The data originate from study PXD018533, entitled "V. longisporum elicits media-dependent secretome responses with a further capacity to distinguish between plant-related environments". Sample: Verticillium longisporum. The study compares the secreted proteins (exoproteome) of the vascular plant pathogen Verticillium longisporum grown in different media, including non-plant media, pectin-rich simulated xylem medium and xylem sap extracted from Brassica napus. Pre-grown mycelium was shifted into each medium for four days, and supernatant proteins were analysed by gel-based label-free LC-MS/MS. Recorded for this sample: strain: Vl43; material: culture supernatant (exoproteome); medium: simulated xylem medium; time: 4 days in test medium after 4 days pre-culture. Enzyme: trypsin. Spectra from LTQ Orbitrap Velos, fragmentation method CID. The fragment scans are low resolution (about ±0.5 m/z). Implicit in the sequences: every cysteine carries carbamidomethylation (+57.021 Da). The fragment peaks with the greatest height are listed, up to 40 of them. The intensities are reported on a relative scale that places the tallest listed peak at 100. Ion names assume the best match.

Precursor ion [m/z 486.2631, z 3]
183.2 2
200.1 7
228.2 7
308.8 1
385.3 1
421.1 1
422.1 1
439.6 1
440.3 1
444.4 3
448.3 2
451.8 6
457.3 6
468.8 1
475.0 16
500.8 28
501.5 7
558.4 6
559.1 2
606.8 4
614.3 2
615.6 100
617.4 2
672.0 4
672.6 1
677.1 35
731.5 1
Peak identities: 200.1 a2, 228.2 b2, 457.3 b4, 500.8 y9^2, 558.4 y10^2, 615.6 y11^2, 672.0 y12^2
Best match: NLNDIRDPGTLTK
Assignment confidence: 0.99
Calculated monoisotopic mass: 1455.7682 Da; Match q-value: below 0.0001; Neutral mass: 1455.767 Da; Stretches of unproven order: I5-K13